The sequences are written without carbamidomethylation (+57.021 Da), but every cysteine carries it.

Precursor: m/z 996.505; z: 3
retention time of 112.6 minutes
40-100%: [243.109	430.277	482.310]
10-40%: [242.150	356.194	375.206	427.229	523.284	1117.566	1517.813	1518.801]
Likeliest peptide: NAGLALVDTPYLGFLDGDDELRPDALAR (confidence 0.60)
Fragment assignments: 430.277 is y4; 1117.566 is y20^2; 243.109 is b3; 356.194 is b4; 427.229 is b5; 523.284 is b6-NH3; 242.150 is internal AGL

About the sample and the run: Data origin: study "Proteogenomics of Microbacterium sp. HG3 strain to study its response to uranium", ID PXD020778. The analysed material came from Microbacterium sp. Sample details: strain: HG3. The protease used was trypsin. Analysis was carried out on Q Exactive HF.